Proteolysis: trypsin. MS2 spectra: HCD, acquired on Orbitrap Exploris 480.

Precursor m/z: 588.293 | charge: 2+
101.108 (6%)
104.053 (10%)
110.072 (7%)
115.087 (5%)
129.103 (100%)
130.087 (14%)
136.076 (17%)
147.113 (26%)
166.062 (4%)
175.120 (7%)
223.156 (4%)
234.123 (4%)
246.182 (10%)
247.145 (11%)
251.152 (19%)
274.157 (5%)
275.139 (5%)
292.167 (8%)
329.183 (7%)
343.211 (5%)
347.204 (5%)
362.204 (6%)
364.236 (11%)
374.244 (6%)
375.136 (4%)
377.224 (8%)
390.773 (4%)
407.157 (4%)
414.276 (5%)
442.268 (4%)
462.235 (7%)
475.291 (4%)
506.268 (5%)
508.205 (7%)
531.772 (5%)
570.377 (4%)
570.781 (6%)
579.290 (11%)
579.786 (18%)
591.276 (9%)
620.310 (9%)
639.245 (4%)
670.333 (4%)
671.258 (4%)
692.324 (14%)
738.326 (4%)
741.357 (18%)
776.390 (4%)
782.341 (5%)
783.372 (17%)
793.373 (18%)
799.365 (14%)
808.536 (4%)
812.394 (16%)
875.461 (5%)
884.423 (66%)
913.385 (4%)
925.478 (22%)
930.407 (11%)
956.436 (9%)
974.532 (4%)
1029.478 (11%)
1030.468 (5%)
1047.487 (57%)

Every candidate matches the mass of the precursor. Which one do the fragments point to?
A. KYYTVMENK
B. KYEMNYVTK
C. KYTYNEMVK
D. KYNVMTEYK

Which one? C, KYTYNEMVK.

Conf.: 99%
Peaks accounted for: a1 at 101.108, immonium M at 104.053, y1-H2O at 129.103, y1-NH3 at 130.087, immonium Y at 136.076, y1 at 147.113, y2 at 246.182, b2-H2O at 274.157, b2-NH3 at 275.139, b2 at 292.167, internal-NEM at 375.136, y3 at 377.224, internal-YNE at 407.157, y4 at 506.268, internal-TYNE at 508.205, precursor-H2O++ at 579.290, precursor-NH3++ at 579.786, y5 at 620.310, b6-NH3 at 782.341, y6 at 783.372, b6 at 799.365, y7 at 884.423, b7-NH3 at 913.385, b7 at 930.407, b8 at 1029.478, y8-NH3 at 1030.468, y8 at 1047.487
Probable co-eluting peptide: IKKVEPLYTTEDATR [z=3] - y1 at 175.120, y3 at 347.204, y4 at 462.235, y5 at 591.276, y6 at 692.324, y7 at 793.373, b7 at 808.536, y8 at 956.436